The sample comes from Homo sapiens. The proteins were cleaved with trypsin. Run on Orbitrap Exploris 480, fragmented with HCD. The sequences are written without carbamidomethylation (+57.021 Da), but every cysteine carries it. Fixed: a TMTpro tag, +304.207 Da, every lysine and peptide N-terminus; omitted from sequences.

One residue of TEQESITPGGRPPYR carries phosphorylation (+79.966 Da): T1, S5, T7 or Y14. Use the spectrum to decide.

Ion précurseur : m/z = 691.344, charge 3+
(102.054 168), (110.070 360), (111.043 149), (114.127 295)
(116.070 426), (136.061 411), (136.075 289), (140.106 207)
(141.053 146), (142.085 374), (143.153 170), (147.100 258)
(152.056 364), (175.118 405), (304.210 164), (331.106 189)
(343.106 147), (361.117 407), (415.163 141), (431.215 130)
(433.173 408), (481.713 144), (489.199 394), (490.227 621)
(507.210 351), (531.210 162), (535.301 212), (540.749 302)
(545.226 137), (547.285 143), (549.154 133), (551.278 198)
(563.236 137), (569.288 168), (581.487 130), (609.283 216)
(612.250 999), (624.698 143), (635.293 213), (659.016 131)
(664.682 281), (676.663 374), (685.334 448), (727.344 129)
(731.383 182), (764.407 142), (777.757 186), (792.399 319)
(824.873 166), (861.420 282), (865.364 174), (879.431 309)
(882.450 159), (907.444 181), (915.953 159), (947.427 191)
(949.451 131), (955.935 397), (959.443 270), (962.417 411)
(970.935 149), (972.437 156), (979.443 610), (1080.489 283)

Modified at Y14: TEQESITPGGRPPY[Phospho]R. Evidence: y8 2+ at 490.227, y4 at 612.250 and y8 at 979.443. Fits Y14. Does not fit T7. The fragment evidence, y8 2+ at 490.227, y4 at 612.250 and y8 at 979.443, agrees with Y14 but not with S5. Putting the modification on Y14 matches y8 2+ at 490.227, y4 at 612.250 and y8 at 979.443; putting it on T1 does not.

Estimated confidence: near certain, 99%
Labelled peaks: y1 at 175.118 | y4 at 612.250 | y8 at 979.443 | y8 2+ at 490.227 | y9 at 1080.489 | y9 2+ at 540.749 | b2 at 535.301 | b4 at 792.399 | b5 at 879.431 | b14 2+ at 949.451 | y7-NH3 at 865.364 | y8-NH3 at 962.417 | y8-NH3 2+ at 481.713 | y14-H2O 2+ at 824.873 | b5-H2O at 861.420 | a4 at 764.407 | prec-H2O 3+ at 685.334 | Imm-E at 102.054 | Imm-Y at 136.075